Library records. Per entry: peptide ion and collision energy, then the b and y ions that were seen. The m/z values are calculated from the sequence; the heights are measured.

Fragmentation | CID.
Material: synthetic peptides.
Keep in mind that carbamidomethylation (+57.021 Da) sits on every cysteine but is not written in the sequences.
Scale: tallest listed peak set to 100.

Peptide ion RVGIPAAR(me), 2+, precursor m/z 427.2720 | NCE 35
189.135:59 y1
214.634:1 y4^2
256.177:3 b2
260.172:2 y2
262.171:4 b5^2
297.690:3 b6^2
313.198:8 b3
331.209:2 y3
333.208:3 b7^2
523.335:1 b5
541.346:5 y5
594.372:33 b6
598.367:46 y6
665.409:100 b7
697.436:57 y7

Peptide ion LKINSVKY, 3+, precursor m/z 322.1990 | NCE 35
182.081:6 y1
235.160:1 b4^2
242.186:5 b2
248.642:6 y4^2
278.676:3 b5^2
305.663:6 y5^2
310.176:58 y2
362.205:12 y6^2
392.258:3 b7^2
409.245:12 y3
426.253:100 y7^2
496.277:9 y4
556.345:1 b5

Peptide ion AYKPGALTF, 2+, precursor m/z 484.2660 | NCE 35
166.086:21 y1
235.108:18 b2
267.134:24 y2
363.203:20 b3
380.218:7 y3
401.727:31 b8^2
448.747:5 y8^2
451.255:2 y4
460.255:2 b4
517.277:2 b5
588.314:13 b6
605.329:100 y6
701.398:34 b7
733.424:67 y7
802.446:41 b8
896.488:2 y8

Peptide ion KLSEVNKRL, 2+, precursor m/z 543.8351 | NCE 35
242.186:10 b2
288.203:6 y2
315.208:4 y5^2
329.218:2 b3
379.730:5 y6^2
416.298:5 y3
423.246:51 y7^2
458.261:4 b4
478.288:100 b8^2
479.788:86 y8^2
530.341:18 y4
557.329:2 b5
629.409:25 y5
671.372:1 b6
758.452:12 y6
799.467:5 b7
845.484:96 y7
958.568:33 y8

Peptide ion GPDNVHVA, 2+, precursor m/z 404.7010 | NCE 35
155.081:25 b2
189.123:21 y2
213.129:11 y4^2
270.108:33 b3
310.643:19 b6^2
326.182:75 y3
327.664:4 y6^2
360.177:99 b7^2
376.190:64 y7^2
384.151:19 b4
425.251:35 y4
483.220:14 b5
539.294:41 y5
620.279:52 b6
654.321:100 y6
719.347:3 b7

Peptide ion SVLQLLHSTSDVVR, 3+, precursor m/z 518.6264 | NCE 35
187.108:6 b2
300.192:2 b3
373.256:1 y3
450.730:9 y8^2
488.283:3 y4
490.282:5 b9^2
507.272:18 y9^2
541.334:1 b5
563.814:4 y10^2
575.315:7 y5
591.312:1 b11^2
627.844:12 y11^2
640.846:1 b12^2
654.419:2 b6
684.386:100 y12^2

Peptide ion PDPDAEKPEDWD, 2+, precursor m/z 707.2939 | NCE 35
213.087:5 b2
320.124:4 y2
425.167:5 b4
490.222:1 b9^2
496.204:5 b5
547.735:4 b10^2
552.728:1 y9^2
564.194:1 y4
601.254:100 y10^2
625.246:18 b6
640.775:20 b11^2
658.768:9 y11^2
661.246:23 y5
753.341:14 b7
789.341:11 y6
850.394:1 b8
918.384:5 y7
979.437:3 b9
989.421:12 y8
1094.464:11 b10
1104.448:3 y9
1201.501:33 y10
1316.528:2 y11

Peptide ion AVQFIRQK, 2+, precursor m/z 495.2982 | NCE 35
147.113:2 y1
171.113:13 b2
275.171:4 y2
299.171:22 b3
346.216:1 y5^2
358.216:1 b6^2
410.245:100 y6^2
422.245:2 b7^2
431.272:37 y3
446.240:18 b4
459.780:17 y7^2
544.357:33 y4
559.324:4 b5
691.425:75 y5
715.425:14 b6
819.484:39 y6
843.484:16 b7

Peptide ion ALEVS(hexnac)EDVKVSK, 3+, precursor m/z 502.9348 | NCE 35
185.128:14 b2
280.692:2 y5^2
314.171:5 b3
402.727:1 y7^2
413.239:4 b4
547.782:14 y8^2
560.377:12 y5
597.317:33 y9^2
661.838:100 y10^2
718.380:2 y11^2

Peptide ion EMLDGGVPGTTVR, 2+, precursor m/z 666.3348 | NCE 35
261.090:2 b2
374.174:1 b3
375.235:2 y3
489.201:3 b4
533.304:2 y5
536.293:4 y11^2
546.223:1 b5
603.244:3 b6
630.357:100 y6
702.313:32 b7
729.425:4 y7
786.447:4 y8
843.468:7 y9
957.435:1 b10
958.495:8 y10
1071.579:3 y11